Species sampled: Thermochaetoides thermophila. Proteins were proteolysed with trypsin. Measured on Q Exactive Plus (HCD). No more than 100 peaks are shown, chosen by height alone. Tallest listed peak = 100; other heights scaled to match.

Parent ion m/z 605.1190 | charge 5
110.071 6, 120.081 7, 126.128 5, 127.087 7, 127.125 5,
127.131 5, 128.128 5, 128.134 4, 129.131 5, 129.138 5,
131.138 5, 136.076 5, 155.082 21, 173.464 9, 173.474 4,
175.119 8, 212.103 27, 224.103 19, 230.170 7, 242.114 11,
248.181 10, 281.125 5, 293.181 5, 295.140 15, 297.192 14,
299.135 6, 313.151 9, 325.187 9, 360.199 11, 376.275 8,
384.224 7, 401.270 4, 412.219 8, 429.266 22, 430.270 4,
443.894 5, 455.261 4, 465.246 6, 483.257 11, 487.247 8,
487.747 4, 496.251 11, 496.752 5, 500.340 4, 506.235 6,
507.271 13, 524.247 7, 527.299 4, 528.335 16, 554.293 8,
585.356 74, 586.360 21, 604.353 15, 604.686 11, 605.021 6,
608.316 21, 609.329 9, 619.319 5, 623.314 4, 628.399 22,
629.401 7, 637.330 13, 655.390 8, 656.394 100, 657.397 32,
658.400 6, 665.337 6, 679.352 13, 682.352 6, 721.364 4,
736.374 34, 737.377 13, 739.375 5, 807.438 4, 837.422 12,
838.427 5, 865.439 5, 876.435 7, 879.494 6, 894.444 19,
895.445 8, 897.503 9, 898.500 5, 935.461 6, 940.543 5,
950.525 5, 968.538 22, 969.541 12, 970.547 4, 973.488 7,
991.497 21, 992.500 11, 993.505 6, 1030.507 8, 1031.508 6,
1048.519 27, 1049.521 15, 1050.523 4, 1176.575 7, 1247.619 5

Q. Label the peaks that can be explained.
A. y1 +R (175.119), y3 +GQ (360.199), y4 +F (507.271), y5 +T (608.316), y6 +A (679.352), y7 +G (736.374), y8 +T (837.422), y9 +G (894.444), y10 +P (991.497), y10^2 (496.251), y11 +G (1048.519), y12 +Q (1176.575), y13 +A (1247.619), y19^2 (865.439), b3 +[TMT6plex]-AGA (429.266), b4 +V (528.335), b5 +G (585.356), b6 +A (656.394), b9 +PGS (897.503), b10 +A (968.538), y9-H2O (876.435), y10-H2O (973.488), y10-H2O^2 (487.247), y11-H2O (1030.507), b9-H2O (879.494), b10-H2O (950.525), a3 (401.270), a4 (500.340), a6 (628.399), a10 (940.543), internal PG-CO (127.087), internal PG (155.082), internal PGG (212.103), internal PGS-H2O (224.103), internal PGS (242.114), internal PGSG (299.135), internal APGS (313.151), internal VGAP (325.187), internal LAAQ (384.224), internal PGSGL (412.219), internal PGSGLA (483.257), Imm-F (120.081), intact tag (230.170), reporter ion (126.128), reporter ion (127.125), reporter ion (127.131), reporter ion (128.128), reporter ion (128.134), reporter ion (129.131), reporter ion (129.138), reporter ion (131.138), b3 isotope (430.270), y10-H2O^2 isotope (487.747), y10^2 isotope (496.752), b5 isotope (586.360), a6 isotope (629.401), b6 isotope (657.397), b6 2nd isotope (658.400), y7 isotope (737.377), y8 isotope (838.427), y9 isotope (895.445), b9 isotope (898.500), b10 isotope (969.541), b10 2nd isotope (970.547), y10 isotope (992.500), y10 2nd isotope (993.505), y11-H2O isotope (1031.508), y11 isotope (1049.521), y11 2nd isotope (1050.523)

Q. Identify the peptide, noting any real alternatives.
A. [TMT6plex]-AGAVGAPGSAPGGLPGSGLAAQGPGTGATFGQR
Match confidence: 99%
Runners-up: none

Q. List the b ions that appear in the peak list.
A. b3, b4, b5, b6, b9 and b10.

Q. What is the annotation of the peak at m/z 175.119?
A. m/z 175.119, ion y1, the last residue (R), charge 1+.

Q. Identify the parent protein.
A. Uncharacterized protein (CTHT_0062650, G0SE67, Chaetomium thermophilum), residues 619 to 651.